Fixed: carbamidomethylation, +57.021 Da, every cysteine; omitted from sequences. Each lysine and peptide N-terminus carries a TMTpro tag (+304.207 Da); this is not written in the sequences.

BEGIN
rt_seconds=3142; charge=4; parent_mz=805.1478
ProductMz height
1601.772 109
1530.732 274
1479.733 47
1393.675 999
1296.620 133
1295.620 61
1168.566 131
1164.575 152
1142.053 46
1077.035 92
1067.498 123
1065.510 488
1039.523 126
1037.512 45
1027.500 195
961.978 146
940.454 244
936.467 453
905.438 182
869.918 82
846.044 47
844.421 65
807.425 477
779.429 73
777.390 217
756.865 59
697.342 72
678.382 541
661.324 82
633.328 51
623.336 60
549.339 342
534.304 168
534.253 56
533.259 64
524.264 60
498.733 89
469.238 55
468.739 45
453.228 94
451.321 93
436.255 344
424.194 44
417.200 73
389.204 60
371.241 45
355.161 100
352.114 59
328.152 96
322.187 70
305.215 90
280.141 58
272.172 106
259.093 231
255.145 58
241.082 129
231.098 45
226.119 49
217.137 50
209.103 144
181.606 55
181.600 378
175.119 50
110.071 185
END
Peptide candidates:
1. MLEEEEVMIAHAHPQEVYNEYVPR (confident)
PTMs: only the fixed ones
Molecular formula: C136[13C]7H218N34[15N]2O44S2
Precursor mass error: +2.4 ppm
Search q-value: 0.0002
Protein: Zinc transporter ZIP6 (Slc39a6, Q8C145)
Location: 521-544
Specificity: one end was not made by the enzyme
Fragment assignments: 110.07: imm(H); 175.12: y1; 209.10: internal AH; 226.12: internal PQ; 231.10: internal EE-CO; 241.08: internal EE-H2O; 255.15: y2-NH3; 259.09: internal EE; 272.17: y2; 280.14: internal AHA; 305.22: cleaved tag; 322.19: internal IAH; 355.16: internal PQE; 371.24: y3; 417.20: internal AHAH; 436.26: b1; 453.23: internal MIAH; 534.30: y4; 549.34: b2; 678.38: b3; 697.34: y11++; 756.87: y12-H2O++; 777.39: y6; 779.43: a4; 807.43: b4; 844.42: b12++; 869.92: y14++; 905.44: y15++; 936.47: b5; 940.45: y7; 961.98: y16++; 1027.50: y17++; 1037.51: a6; 1039.52: y8; 1065.51: b6; 1077.04: y18++; 1164.58: b7; 1168.57: y9; 1295.62: b8; 1296.62: y10; 1393.68: y11; 1479.73: b10; 1530.73: y12; 1601.77: y13

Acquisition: The sample was sourced from Mus musculus. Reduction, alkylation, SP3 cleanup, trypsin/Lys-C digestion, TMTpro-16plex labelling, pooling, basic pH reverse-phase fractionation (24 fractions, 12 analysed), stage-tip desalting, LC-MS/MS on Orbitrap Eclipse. Sample conditions: multiplex: pooled TMTpro-16plex channels of mixed experimental conditions. The protease here was trypsin. Which instrument and fragmentation? Orbitrap Eclipse and HCD.